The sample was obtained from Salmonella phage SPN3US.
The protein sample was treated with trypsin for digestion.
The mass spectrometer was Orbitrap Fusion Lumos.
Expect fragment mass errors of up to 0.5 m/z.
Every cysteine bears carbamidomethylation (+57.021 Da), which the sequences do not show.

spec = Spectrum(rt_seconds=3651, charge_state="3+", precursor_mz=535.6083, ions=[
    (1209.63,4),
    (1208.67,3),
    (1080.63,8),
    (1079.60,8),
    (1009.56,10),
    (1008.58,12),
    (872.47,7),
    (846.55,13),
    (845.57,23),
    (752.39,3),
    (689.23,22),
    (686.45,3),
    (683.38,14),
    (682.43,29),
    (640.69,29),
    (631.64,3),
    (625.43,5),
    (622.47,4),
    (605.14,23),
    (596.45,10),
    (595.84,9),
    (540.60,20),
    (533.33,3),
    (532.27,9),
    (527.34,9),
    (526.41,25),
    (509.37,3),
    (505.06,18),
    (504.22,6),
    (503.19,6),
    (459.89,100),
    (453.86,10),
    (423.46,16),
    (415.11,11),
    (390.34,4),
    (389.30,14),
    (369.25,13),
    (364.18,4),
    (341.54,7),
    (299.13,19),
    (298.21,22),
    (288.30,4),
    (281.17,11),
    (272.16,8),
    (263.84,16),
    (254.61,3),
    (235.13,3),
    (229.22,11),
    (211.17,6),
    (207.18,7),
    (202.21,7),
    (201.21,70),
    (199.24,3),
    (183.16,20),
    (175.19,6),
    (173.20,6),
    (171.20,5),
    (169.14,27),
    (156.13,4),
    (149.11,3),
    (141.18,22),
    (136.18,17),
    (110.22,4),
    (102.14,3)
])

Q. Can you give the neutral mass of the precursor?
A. Multiplying (m/z − 1.00728) by 3 gives a neutral mass of 1603.803 Da.

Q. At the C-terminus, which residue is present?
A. It is arginine (R).

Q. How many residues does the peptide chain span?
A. A total of 14 residues.

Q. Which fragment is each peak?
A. y1 +R = 175.19, y2 +L = 288.30, y3 +T = 389.30, y4 +H = 526.41, y5 +V = 625.43, y6 +G = 682.43, y7 +Y = 845.57, y7++ = 423.46, y8 +Y = 1008.58, y8++ = 505.06, y10 +EA = 1208.67, y10++ = 605.14, y11++ +A = 640.69, y12++ +P = 689.23, y12+++ = 459.89, b2 +EV = 229.22, y4-NH3 = 509.37, b2-H2O = 211.17, a1 = 102.14, a2 = 201.21, a3 = 298.21, y4++ or b5++ = 263.84, y9++ or b10++ = 540.60, imm(H) = 110.22, imm(Y) = 136.18, y3 13C = 390.34, y4 13C = 527.34, y6 13C = 683.38, y7 13C = 846.55, y8 13C = 1009.56

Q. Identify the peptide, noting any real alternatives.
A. EVPAEAYYGVHTLR
Estimated confidence: near certain, 99%

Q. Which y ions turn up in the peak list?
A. y1, y2, y3, y4, y5, y6, y7, y8, y10, y11 and y12.

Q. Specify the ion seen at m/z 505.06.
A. Assignment for m/z 505.06: y8++, i.e. the last 8 residues (YYGVHTLR), charge 2+.